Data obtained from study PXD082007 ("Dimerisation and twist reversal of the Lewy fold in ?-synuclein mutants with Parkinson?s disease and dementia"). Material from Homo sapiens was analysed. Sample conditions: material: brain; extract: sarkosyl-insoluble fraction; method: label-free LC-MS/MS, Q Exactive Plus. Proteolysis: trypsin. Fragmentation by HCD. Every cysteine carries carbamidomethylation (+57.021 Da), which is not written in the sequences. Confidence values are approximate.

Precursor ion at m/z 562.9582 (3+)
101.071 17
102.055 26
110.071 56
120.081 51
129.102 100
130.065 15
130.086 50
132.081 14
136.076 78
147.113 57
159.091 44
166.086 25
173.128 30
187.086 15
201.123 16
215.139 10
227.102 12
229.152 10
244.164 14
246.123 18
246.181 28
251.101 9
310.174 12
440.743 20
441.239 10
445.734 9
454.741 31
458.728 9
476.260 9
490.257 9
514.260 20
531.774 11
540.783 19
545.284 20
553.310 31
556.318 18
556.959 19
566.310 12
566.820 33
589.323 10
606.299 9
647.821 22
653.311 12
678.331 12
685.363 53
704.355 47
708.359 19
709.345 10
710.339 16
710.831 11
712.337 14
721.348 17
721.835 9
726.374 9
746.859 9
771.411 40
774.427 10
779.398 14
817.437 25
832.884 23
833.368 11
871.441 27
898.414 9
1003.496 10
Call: TVRLWDHATMTEVK - 0.99
Mods: none; Molecular formula: C74H119N21O22S; Theoretical neutral mass: 1685.8559 Da; Mass error: -1.9 ppm; Bond coverage: 8 of 13; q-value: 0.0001
Fragment matches: E immonium 102.055; H immonium 110.071; y1-H2O 129.102; y1-NH3 130.086; y1 147.113; W immonium 159.091; a2 173.128; b2 201.123; y2-NH3 229.152; y2 246.181; b7-H2O²⁺ 445.734; b7²⁺ 454.741; y8²⁺ 458.728; b8²⁺ 490.257; b9-H2O²⁺ 531.774; b9²⁺ 540.783; parent-H2O³⁺ 556.959; b10²⁺ 606.299; b11-H2O²⁺ 647.821; y6 708.359; b12-H2O²⁺ 712.337; b12²⁺ 721.348; b6 771.411; y7 779.398